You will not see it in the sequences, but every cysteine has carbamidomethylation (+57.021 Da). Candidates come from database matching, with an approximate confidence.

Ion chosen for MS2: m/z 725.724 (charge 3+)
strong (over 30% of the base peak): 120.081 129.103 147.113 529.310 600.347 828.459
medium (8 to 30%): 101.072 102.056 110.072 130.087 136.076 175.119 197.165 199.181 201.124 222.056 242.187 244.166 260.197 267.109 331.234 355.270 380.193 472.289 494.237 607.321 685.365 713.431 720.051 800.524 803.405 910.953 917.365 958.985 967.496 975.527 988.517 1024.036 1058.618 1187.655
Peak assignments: 129.103: y1-H2O, 147.113: y1, 967.496: y17++, 260.197: y2, 910.953: y16++, 130.087: y1-NH3, 102.056: imm. E, 331.234: y3, 720.051: precursor-NH3+++, 1187.655: y10, 355.270: b3, 242.187: b2, 1024.036: y18++, 958.985: y17-NH3++, 800.524: y7, 101.072: imm. Q, 803.405: y14++, 988.517: b9, 1058.618: y9
Candidate peptides:
* KLLSQGMTEEEEDKLLALK: 0.99
PTMs: none | Bonds covered: 10 of 18 | From protein: Phosphoinositide 3-kinase regulatory subunit 4 (PIK3R4, Q99570) | Stretches of unproven order: S4-Q5, G6-E9, D13-L16

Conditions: The sample was sourced from Homo sapiens. Experimental condition: material: bladder tissue; method: LC-MS/MS, Q Exactive HF. Digestion protease: trypsin. The fragmentation method was HCD.